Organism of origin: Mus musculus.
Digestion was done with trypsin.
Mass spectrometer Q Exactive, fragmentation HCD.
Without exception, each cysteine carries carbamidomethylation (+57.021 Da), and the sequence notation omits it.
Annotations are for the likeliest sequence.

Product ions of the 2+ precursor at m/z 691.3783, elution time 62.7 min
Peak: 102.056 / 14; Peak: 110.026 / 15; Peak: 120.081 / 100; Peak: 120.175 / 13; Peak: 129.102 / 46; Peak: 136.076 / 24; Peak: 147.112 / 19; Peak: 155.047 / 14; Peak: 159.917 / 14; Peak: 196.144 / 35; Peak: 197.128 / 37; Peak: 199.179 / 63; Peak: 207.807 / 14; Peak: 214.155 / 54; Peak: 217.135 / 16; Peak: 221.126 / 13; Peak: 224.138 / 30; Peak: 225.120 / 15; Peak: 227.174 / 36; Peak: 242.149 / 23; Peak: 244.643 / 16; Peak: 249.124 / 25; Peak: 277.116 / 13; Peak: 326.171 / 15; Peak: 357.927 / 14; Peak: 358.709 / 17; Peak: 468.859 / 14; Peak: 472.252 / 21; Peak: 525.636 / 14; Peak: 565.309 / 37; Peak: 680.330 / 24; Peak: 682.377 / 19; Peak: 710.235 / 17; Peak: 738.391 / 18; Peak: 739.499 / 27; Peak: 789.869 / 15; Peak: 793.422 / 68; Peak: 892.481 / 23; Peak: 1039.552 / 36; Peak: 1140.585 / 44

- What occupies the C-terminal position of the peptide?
  Arginine, written R.

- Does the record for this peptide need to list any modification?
  Negative.

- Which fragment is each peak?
  565.309 = y4; 680.330 = y5 +D; 793.422 = y6 +L; 892.481 = y7 +V; 1039.552 = y8 +F; 1140.585 = y9 +T; 242.149 = b2 +QL; 224.138 = b2-H2O; 225.120 = b2-NH3; 326.171 = b3-NH3; 472.252 = b4-H2O; 214.155 = a2; 682.377 = parent-H2O 2+; 221.126 = TF-CO internal; 249.124 = TF internal; 120.081 = imm(F); 136.076 = imm(Y)

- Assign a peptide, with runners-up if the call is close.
  QLTFVLDYINR (confidence 99%)

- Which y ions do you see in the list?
  y4, y5, y6, y7, y8 and y9.